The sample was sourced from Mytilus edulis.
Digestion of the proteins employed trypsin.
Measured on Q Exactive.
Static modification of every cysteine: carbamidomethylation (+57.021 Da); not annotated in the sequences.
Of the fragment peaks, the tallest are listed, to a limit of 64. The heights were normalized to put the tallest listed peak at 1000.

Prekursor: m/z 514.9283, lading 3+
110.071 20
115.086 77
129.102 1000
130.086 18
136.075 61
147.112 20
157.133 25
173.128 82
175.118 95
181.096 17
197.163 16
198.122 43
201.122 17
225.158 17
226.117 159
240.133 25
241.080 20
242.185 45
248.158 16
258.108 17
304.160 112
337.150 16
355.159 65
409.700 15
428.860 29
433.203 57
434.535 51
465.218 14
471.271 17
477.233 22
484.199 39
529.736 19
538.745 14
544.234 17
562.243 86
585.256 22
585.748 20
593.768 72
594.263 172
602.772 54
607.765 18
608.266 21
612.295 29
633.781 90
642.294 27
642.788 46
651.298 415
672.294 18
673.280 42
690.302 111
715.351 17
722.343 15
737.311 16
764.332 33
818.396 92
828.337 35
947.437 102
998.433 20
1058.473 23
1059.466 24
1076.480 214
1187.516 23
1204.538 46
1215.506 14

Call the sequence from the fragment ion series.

For precursor m/z 514.9283 and charge 3+: neutral mass 1541.763 Da.

Reading the y ions from the C-terminus, with water plus a proton (19.018) as the start:
y1 175.118: +156.100 = R
y2 304.160: +129.042 = E
y3 433.203: +129.043 = E
y4 562.243: +129.040 = E
y5 690.302: +128.059 = Q
y6 818.396: +128.094 = K
y7 947.437: +129.041 = E
y8 1076.480: +129.043 = E
y9 1204.538: +128.058 = Q
End of the y ladder to MH+: 338.23 = a gap of unknown composition

What the steps support is <338.23>QEEKQEEER; they leave the rest open.

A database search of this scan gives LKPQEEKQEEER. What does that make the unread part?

338.23: LKP, 338.232 by calculation
Calculated mass 1541.769 Da; observed 1541.763 Da.

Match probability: 99%
Interpreted peaks: 175.118 -> y(1); 198.122 -> int PQ-CO; 225.158 -> b(2)-NH3; 226.117 -> int PQ; 242.185 -> b(2); 258.108 -> int QE; 304.160 -> y(2); 337.150 -> int PQE-H2O; 355.159 -> int PQE; 409.700 -> y(6)^2+; 433.203 -> y(3); 434.535 -> y(10)^3+; 465.218 -> y(7)-H2O^2+; 477.233 -> y(11)^3+; 484.199 -> int PQEE; 529.736 -> y(8)-H2O^2+; 538.745 -> y(8)^2+; 544.234 -> y(4)-H2O; 562.243 -> y(4); 593.768 -> y(9)-H2O^2+; 594.263 -> y(9)-NH3^2+; 602.772 -> y(9)^2+; 612.295 -> int PQEEK; 642.294 -> y(10)-H2O^2+; 642.788 -> y(10)-NH3^2+; 651.298 -> y(10)^2+; 672.294 -> y(5)-H2O; 673.280 -> y(5)-NH3; 690.302 -> y(5); 715.351 -> y(11)^2+; 818.396 -> y(6); 947.437 -> y(7); 1058.473 -> y(8)-H2O; 1076.480 -> y(8); 1187.516 -> y(9)-NH3; 1204.538 -> y(9)